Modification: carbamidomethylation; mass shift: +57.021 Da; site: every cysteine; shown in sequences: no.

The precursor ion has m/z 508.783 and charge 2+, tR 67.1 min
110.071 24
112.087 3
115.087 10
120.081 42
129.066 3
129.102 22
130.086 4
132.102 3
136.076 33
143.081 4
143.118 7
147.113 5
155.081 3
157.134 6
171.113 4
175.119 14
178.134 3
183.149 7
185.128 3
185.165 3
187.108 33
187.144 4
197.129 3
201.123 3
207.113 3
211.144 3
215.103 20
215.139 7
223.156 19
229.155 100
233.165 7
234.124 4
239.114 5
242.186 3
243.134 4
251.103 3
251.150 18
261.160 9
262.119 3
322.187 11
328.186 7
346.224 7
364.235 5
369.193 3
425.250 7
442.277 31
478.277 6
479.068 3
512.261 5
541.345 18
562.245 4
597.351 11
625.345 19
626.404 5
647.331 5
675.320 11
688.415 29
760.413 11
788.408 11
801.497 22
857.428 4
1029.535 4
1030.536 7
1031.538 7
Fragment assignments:
H immonium	110.071
F immonium	120.081
y1	132.102
Y immonium	136.076
internal IG-CO	143.118
internal IG	171.113
y2-H2O	211.144
a2	223.156
y2	229.155
b2	251.150
internal GGF	262.119
b3-H2O	346.224
b3	364.235
b5	478.277
a6	597.351
b6	625.345
a7	760.413
b7	788.408
Sequence: HIIGGFYPL [very high, 99%]
Modified residues: none
Elemental formula: C51H73N11O11
Cleavages seen: 6 of 8
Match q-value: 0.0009
Peptide ends: one end was not made by the enzyme

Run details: Digestion was done with trypsin. Peptides were fragmented with HCD and the spectra were recorded on Orbitrap Exploris 480.